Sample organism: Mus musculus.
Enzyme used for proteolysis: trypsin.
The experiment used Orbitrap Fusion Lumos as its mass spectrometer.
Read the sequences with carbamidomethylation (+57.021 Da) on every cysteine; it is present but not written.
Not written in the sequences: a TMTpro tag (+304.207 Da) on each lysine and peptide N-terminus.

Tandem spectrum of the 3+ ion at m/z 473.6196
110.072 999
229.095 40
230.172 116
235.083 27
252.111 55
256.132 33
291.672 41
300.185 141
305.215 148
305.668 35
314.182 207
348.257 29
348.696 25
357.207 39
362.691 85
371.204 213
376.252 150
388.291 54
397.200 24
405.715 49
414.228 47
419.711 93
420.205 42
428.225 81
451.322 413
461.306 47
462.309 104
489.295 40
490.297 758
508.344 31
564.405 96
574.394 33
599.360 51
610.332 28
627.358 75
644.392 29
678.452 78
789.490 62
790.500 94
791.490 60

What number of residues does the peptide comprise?
Residue count: 7.

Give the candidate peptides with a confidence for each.
1) ANHNNIK (98%)

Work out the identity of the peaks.
- y1 +K, 451.32
- y2 +I, 564.41
- y3 +N, 678.45
- b1 +A, 376.25
- b2 +N, 490.30
- b3 +H, 627.36
- b3²⁺, 314.18
- b4²⁺ +N, 371.20
- b5²⁺ +N, 428.23
- b3-NH3, 610.33
- b3-NH3²⁺, 305.67
- b4-NH3²⁺, 362.69
- b5-NH3²⁺, 419.71
- a1, 348.26
- a3, 599.36
- internal-NN, 229.10
- internal-NH, 252.11
- Imm-H, 110.07
- whole tag, 305.22

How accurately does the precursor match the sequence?
Theoretical m/z 473.6168; mass error +5.8 ppm.

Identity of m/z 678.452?
m/z 678.452, ion y3, the last 3 residues (NIK), charge 1+.

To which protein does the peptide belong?
Rho GTPase-activating protein 44 (Arhgap44, Q5SSM3), residues 373 to 379.

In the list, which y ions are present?
y1, y2 and y3.